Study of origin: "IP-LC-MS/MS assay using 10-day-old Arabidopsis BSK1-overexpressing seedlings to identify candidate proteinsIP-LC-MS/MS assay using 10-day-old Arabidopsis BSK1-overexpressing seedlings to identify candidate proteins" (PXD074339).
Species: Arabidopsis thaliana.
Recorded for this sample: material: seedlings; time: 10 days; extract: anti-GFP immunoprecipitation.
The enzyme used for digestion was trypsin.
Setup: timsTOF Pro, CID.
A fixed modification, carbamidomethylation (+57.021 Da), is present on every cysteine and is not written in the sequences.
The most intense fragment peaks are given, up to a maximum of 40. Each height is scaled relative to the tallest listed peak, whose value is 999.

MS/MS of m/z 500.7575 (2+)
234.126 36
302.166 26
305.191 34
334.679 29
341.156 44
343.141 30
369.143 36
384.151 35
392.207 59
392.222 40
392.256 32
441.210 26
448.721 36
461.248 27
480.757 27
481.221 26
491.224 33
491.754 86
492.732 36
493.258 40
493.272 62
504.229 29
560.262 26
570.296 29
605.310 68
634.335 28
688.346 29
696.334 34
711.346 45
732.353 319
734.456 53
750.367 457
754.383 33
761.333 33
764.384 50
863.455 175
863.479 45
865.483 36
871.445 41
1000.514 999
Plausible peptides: {"HIQETSGTK": 0.99}
PTMs: none; Monoisotopic mass: 999.4985 Da; Precursor mass error: +1.9 ppm; Matched intensity: 66%; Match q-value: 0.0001; Source protein: Enolase 1, chloroplastic (ENO1, Q9C9C4); Species: Arabidopsis thaliana; Residues whose order the peaks leave open: Q3-E4, G7-K9
Fragment ions:
y4+ 392.207
y5+ 493.258
y7+ 750.367
y8+ 863.455
b6+ 696.334
y7-H2O+ 732.353
b4-NH3+ 491.224
precursor-H2O++ 491.754
precursor+ 1000.514